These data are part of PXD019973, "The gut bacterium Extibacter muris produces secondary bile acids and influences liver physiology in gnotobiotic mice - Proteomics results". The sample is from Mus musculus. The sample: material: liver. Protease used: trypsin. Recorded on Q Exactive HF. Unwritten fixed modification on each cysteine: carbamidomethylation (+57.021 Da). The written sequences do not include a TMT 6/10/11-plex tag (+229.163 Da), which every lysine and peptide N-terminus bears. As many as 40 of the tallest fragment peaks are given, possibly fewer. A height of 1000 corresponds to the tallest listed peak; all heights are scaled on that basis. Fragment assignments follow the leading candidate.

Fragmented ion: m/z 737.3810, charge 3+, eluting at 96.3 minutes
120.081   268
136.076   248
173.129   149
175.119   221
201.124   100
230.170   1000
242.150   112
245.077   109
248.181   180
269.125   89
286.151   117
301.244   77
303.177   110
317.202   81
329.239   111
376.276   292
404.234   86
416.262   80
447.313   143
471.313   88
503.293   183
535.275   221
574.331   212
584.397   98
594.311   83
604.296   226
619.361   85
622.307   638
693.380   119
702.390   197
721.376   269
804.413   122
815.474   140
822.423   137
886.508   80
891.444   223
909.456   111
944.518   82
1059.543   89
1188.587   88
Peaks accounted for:
- 173.129: int. VT-CO
- 175.119: y1+
- 201.124: int. VT
- 230.170: cleaved tag
- 242.150: int. LQ
- 245.077: int. ED
- 286.151: y2-NH3+
- 303.177: y2+
- 317.202: b1+
- 404.234: b2+
- 416.262: y3+
- 503.293: y4+
- 535.275: b3+
- 574.331: y5+
- 594.311: a4+
- 604.296: b4-H2O+
- 622.307: b4+
- 693.380: a5+
- 702.390: y6+
- 721.376: b5+
- 804.413: b6-H2O+
- 815.474: y7+
- 822.423: b6+
- 891.444: b7-H2O+
- 909.456: b7+
- 944.518: y8+
- 1059.543: y9+
- 1188.587: y10+
Ranking:
  SSMSVTSLEDELQASIQR (prob. 99%)
Formula: C88[13C]4H157N24[15N]O35S
Precursor error: +5.1 ppm
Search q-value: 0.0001
Protein: Sideroflexin-1 (Sfxn1, Q99JR1)
Position in protein: 291-308
Species: Mus musculus
Observed mass: 2209.121 Da
Order not fixed by the main ion series: none